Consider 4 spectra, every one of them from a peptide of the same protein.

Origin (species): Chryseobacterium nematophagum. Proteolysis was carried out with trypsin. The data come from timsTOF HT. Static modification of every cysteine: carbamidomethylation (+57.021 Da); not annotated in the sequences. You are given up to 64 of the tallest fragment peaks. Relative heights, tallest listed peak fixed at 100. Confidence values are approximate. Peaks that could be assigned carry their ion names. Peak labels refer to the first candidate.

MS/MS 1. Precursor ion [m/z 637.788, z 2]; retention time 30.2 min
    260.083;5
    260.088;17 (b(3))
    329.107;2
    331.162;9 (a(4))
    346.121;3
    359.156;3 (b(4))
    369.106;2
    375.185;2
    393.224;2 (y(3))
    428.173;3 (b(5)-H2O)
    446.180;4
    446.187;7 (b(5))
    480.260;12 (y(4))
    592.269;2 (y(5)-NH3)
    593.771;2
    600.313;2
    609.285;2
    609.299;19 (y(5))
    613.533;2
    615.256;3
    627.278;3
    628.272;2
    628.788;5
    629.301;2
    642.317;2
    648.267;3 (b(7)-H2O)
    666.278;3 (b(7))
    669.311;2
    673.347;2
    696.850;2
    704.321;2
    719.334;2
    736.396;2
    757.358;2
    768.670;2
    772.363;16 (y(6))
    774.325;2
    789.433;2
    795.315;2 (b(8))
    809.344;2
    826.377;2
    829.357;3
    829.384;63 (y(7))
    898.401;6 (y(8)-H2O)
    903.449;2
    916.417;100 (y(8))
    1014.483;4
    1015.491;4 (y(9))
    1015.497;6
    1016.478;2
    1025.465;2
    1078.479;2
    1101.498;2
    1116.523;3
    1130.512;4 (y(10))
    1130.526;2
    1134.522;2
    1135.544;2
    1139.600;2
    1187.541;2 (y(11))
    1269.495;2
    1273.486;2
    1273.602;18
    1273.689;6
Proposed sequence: SGDVSGYESFAR [secure]

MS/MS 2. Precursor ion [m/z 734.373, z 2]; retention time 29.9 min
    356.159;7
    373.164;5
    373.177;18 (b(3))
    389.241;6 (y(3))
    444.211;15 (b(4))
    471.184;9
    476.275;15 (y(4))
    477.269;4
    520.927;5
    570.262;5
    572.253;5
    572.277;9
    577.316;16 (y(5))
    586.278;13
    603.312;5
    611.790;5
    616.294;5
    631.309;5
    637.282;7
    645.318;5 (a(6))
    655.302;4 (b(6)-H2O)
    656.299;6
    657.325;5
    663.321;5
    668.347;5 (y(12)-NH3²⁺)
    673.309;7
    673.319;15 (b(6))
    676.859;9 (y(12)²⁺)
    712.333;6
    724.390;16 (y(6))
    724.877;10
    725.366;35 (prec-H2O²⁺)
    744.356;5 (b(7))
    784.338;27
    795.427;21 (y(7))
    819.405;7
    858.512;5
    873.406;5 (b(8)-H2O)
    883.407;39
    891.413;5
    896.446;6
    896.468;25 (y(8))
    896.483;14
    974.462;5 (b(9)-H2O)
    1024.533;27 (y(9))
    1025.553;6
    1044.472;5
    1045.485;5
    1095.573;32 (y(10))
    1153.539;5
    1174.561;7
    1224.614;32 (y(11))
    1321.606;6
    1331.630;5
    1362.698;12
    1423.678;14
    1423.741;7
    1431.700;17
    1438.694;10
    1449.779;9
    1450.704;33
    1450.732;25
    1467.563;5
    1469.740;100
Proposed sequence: DKEAQTAFTSLEK [secure]

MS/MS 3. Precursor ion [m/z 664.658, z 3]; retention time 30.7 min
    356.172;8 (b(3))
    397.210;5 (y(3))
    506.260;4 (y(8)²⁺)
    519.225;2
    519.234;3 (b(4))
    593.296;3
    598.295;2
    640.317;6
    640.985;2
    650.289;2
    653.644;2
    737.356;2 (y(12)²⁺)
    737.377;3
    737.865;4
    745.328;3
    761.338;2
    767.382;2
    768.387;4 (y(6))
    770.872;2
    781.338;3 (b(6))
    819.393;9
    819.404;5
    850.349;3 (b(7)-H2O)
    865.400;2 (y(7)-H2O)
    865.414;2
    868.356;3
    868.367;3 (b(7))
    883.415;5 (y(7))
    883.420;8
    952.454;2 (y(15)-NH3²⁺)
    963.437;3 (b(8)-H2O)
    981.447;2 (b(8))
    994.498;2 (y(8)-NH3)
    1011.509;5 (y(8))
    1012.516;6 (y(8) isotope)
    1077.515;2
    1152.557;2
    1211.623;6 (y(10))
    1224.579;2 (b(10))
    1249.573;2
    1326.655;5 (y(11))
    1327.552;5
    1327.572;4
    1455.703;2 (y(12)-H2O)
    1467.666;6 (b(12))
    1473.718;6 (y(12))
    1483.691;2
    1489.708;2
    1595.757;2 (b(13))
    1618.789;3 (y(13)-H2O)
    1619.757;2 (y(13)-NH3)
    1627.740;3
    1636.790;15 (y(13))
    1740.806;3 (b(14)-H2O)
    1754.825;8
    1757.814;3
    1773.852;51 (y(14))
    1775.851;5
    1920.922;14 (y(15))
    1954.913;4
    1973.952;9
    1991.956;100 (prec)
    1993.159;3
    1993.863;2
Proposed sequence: AFHYFDSIKDQDKYSK [secure]

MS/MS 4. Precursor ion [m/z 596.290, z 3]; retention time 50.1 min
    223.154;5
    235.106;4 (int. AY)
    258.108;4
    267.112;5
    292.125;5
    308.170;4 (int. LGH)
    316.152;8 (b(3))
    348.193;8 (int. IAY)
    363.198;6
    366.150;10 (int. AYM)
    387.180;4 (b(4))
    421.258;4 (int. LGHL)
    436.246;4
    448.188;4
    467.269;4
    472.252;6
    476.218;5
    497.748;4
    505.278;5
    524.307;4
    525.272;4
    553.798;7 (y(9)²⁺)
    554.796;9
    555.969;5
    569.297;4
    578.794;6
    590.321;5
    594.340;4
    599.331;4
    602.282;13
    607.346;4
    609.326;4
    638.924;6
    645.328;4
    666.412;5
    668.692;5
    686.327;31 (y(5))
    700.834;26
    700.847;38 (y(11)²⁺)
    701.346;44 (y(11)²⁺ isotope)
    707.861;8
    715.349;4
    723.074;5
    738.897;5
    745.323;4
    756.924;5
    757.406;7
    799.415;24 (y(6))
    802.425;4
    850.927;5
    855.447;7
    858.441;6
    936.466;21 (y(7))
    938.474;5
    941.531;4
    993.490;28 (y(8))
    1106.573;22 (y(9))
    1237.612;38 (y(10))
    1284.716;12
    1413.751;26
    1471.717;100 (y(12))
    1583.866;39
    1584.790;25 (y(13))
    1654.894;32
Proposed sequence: SDIAYMLGHLYYANR [secure]

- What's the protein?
  Outer membrane protein assembly factor BamD (bamD, A0A3M7TGE9).

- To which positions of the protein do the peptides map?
  SDIAYMLGHLYYANR (178-192), AFHYFDSIKDQDKYSK (197-212), SGDVSGYESFAR (695-706), DKEAQTAFTSLEK (880-892).

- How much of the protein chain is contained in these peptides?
  56 of 987 residues covered (6%).